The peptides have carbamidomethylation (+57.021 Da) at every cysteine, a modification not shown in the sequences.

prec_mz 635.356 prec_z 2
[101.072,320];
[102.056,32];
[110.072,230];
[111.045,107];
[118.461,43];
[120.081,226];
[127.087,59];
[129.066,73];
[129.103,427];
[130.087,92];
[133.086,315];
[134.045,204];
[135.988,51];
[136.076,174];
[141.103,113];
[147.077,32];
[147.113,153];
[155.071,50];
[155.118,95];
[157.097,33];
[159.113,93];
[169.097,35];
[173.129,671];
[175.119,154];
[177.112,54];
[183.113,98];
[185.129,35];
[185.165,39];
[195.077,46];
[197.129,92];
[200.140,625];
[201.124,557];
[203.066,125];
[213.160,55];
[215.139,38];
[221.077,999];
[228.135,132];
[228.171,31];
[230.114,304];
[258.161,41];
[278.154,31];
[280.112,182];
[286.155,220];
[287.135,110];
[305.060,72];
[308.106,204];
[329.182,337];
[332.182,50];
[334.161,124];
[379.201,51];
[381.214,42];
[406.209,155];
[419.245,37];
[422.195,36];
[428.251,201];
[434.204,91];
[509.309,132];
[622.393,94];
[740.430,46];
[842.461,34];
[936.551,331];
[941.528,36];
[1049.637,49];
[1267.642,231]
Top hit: SLQVKPSPVLSD - 99%
Modified residues: none | Elemental formula: C56H96N14O19 | Theoretical neutral mass: 1268.6976 Da | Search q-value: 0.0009 | Protein match: G-rich sequence factor 1 (Grsf1, Q8C5Q4) | Position in protein: 237-248 | Observed mass: 1268.697 Da | Order not shown by the fragments: S1-L2, K5-S7
Explained peaks:
[101.072,320] (Imm-Q);
[102.056,32] (?);
[110.072,230] (?);
[111.045,107] (?);
[118.461,43] (?);
[120.081,226] (?);
[127.087,59] (?);
[129.066,73] (?);
[129.103,427] (?);
[130.087,92] (?);
[133.086,315] (?);
[134.045,204] (y1);
[135.988,51] (?);
[136.076,174] (?);
[141.103,113] (?);
[147.077,32] (?);
[147.113,153] (?);
[155.071,50] (?);
[155.118,95] (?);
[157.097,33] (?);
[159.113,93] (?);
[169.097,35] (?);
[173.129,671] (a2);
[175.119,154] (?);
[177.112,54] (?);
[183.113,98] (b2-H2O);
[185.129,35] (?);
[185.165,39] (?);
[195.077,46] (?);
[197.129,92] (?);
[200.140,625] (?);
[201.124,557] (b2);
[203.066,125] (y2-H2O);
[213.160,55] (?);
[215.139,38] (?);
[221.077,999] (y2);
[228.135,132] (?);
[228.171,31] (?);
[230.114,304] (?);
[258.161,41] (?);
[278.154,31] (?);
[280.112,182] (?);
[286.155,220] (?);
[287.135,110] (?);
[305.060,72] (?);
[308.106,204] (?);
[329.182,337] (b3);
[332.182,50] (?);
[334.161,124] (y3);
[379.201,51] (?);
[381.214,42] (internal PSPV);
[406.209,155] (?);
[419.245,37] (b8^2);
[422.195,36] (?);
[428.251,201] (b4);
[434.204,91] (?);
[509.309,132] (?);
[622.393,94] (?);
[740.430,46] (b7);
[842.461,34] (y8);
[936.551,331] (b9);
[941.528,36] (y9);
[1049.637,49] (b10);
[1267.642,231] (?)

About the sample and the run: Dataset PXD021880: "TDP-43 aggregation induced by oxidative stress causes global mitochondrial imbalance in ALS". The sample analysed here came from Mus musculus. Proteolysis was carried out with trypsin. Instrument used: Q Exactive HF. The software merged each recognised isotope cluster into one peak at charge 1.